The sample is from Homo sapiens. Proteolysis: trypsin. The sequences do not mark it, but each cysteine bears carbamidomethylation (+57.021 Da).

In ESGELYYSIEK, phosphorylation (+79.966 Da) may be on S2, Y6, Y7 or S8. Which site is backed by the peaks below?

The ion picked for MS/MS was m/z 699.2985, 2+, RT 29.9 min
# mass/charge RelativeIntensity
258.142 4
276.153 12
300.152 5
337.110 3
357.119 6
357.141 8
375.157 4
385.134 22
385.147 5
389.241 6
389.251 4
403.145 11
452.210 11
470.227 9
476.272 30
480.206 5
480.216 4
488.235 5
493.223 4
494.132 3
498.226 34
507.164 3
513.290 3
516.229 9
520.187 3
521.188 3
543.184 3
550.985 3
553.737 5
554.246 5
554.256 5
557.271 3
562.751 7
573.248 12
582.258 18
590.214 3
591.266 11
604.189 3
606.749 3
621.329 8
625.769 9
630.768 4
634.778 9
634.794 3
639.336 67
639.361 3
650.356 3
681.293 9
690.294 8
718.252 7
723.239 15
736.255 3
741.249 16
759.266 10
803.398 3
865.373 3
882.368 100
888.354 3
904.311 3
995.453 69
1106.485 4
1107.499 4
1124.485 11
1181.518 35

site: Y6 | peptide: ESGELY(+79.97)YSIEK. Supporting ion data: y5 at 639.336 and b6 at 759.266. Fit: Y6, not Y7. With the modification on Y6 there is a fit to y4 at 476.272, y5 at 639.336 and b6 at 759.266; with it on S8 there is not. The modification must be on Y6, not on S2, to fit y6 at 882.368, y7 at 995.453 and y9 at 1181.518.

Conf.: 0.99
Assignments: 882.368 = y6 | 995.453 = y7 | 639.336 = y5 | 1181.518 = y9 | 498.226 = y7^2 | 476.272 = y4 | 385.134 = b4-H2O | 582.258 = y9-H2O^2 | 741.249 = b6-H2O | 276.153 = y2 | 591.266 = y9^2 | 1124.485 = y8 | 403.145 = b4 | 759.266 = b6 | 634.778 = y10^2 | 625.769 = y10-H2O^2 | 516.229 = b5 | 621.329 = y5-H2O | 690.294 = precursor-H2O^2 | 562.751 = y8^2 | 389.241 = y3 | 488.235 = a5 | 553.737 = y8-H2O^2 | 554.246 = y8-NH3^2 | 258.142 = y2-H2O | 1106.485 = y8-H2O | 520.187 = internal LY(+79.97)Y | 494.132 = internal Y(+79.97)YS | 543.184 = internal GELY(+79.97) | 904.311 = b7-H2O